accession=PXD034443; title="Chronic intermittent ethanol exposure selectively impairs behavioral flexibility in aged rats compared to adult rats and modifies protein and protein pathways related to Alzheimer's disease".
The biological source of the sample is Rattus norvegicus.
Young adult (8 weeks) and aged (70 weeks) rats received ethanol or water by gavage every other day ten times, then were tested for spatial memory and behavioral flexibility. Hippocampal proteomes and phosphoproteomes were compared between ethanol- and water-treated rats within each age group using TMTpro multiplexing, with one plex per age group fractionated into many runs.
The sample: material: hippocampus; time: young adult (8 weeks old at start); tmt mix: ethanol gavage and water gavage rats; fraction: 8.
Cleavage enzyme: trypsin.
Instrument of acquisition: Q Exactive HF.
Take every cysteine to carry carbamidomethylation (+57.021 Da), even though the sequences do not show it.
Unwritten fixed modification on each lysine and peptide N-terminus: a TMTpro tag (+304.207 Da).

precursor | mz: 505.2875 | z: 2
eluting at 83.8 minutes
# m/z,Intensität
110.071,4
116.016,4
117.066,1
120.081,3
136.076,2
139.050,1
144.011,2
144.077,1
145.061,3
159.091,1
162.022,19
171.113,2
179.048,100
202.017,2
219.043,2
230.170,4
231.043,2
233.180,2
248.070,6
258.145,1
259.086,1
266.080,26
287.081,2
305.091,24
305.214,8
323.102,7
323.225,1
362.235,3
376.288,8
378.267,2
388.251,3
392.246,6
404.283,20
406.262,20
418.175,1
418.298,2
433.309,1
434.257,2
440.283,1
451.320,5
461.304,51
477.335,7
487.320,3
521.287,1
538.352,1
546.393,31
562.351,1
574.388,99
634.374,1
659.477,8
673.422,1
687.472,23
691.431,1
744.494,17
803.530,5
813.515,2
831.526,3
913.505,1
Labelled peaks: 179.05 is y1; 266.08 is y2; 323.10 is y3; 404.28 is b1; 461.30 is b2; 574.39 is b3; 687.47 is b4; 744.49 is b5; 831.53 is b6; 248.07 is y2-H2O; 305.09 is y3-H2O; 418.18 is y4-H2O; 813.52 is b6-H2O; 376.29 is a1; 433.31 is a2; 546.39 is a3; 659.48 is a4; 803.53 is a6; 117.07 is internal GS-CO; 145.06 is internal GS; 171.11 is internal GL; 258.15 is internal IGS; 305.21 is cleaved tag
Ranked matches:
* VGLIGSC [98%]
Chemical formula: C37[13C]7H77N9[15N]2O13S
Monoisotopic mass: 1008.5599 Da
Error: +0.6 ppm
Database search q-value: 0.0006
Peptide ends: one end was not made by the enzyme